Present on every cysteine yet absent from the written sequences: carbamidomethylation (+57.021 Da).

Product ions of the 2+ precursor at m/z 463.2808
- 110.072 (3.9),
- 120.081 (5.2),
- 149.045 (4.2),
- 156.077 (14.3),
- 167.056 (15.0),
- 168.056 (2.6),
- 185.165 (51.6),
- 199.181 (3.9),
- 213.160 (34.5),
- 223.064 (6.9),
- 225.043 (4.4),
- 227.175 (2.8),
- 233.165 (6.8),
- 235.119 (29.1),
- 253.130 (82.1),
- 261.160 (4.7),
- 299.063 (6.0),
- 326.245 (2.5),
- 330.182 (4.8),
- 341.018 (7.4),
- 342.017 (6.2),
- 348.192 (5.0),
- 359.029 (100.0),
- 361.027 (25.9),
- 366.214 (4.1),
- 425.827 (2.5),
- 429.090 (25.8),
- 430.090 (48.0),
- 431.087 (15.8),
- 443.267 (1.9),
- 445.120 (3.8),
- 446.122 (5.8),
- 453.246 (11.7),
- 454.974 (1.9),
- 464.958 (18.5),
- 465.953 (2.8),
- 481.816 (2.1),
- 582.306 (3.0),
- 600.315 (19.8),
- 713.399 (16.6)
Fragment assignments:
mz,ion
156.08,y1 +H
253.13,y2 +P
366.21,y3 +L
453.25,y4 +S
600.32,y5 +F
713.40,y6 +L
213.16,b2 +VL
326.25,b3 +L
235.12,y2-H2O
582.31,y5-H2O
185.17,a2
199.18,int. LL-CO
227.18,int. LL
233.17,int. LF-CO
261.16,int. LF
330.18,int. LFS-H2O
348.19,int. LFS
110.07,H immonium
120.08,F immonium
Suggested sequence: VLLFSLPH
Match probability: 99%
Modifications: none
Molecular formula: C46H72N10O10
Monoisotopic mass: 924.5433 Da
Precursor error: +4.1 ppm
Matched intensity: 50%
Observed mass: 924.547 Da

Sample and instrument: The sample derives from Homo sapiens. Frag. method: HCD.